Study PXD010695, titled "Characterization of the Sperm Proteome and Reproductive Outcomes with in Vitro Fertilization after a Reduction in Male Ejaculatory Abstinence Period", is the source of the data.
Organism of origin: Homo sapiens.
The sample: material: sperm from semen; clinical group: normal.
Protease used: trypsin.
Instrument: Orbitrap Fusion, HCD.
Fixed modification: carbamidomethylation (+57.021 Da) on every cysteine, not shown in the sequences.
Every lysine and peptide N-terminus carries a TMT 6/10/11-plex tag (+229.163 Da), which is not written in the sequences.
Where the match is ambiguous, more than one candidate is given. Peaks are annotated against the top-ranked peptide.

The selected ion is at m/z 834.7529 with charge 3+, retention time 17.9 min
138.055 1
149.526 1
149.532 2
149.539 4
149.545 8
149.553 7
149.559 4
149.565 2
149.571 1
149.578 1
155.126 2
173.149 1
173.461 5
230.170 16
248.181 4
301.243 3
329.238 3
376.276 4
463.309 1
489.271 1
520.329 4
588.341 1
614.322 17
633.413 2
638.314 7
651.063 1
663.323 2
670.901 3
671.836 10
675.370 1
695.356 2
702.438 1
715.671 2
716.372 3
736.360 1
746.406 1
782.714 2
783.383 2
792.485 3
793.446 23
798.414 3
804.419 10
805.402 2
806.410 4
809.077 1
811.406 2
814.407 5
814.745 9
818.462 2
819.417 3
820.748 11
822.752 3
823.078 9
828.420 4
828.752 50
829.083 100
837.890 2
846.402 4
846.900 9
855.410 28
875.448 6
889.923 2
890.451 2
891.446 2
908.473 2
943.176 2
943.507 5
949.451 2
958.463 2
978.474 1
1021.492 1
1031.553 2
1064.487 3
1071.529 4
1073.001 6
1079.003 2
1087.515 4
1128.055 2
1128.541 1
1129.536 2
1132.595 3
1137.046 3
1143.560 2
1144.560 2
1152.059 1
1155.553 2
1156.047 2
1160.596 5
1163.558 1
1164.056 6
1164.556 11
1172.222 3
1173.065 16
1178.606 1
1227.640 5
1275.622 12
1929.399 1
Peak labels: 230.170 = whole tag, 301.243 = a1, 329.238 = b1, 376.276 = y1, 463.309 = y2, 489.271 = b2, 520.329 = y3, 588.341 = b3, 614.322 = y8^2, 633.413 = y4, 638.314 = b9^2, 663.323 = y9-NH3^2, 671.836 = y9^2, 675.370 = b4, 716.372 = b10^2, 736.360 = y10^2, 746.406 = b5, 793.446 = y5, 805.402 = y11-H2O^2, 814.407 = y11^2, 828.752 = p-H2O^3, 829.083 = p-NH3^3, 846.402 = b12-H2O^2, 846.900 = b12-NH3^2, 855.410 = b12^2, 875.448 = b6, 891.446 = y6-NH3, 908.473 = y6, 949.451 = y14-NH3^2, 1031.553 = b7, 1071.529 = y7, 1079.003 = y16-NH3^2, 1087.515 = y16^2, 1132.595 = a8, 1143.560 = b8-NH3, 1144.560 = b8-NH3 13C, 1160.596 = b8, 1227.640 = y8, 1275.622 = b9
Leading candidate: VCVSAEREN[+0.9840]RYDCLGSK (very high, 99%)
Elemental formula: C98[13C]8H174N28[15N]2O35S2; Calculated monoisotopic mass: 2501.2408 Da; Precursor error: -1.6 ppm; Intensity explained: 64%; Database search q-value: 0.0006; From protein: Outer dense fiber protein 1 (ODF1, Q14990); Position in protein: 148-164; Precursor neutral mass: 2501.237 Da; Order not shown by the fragments: none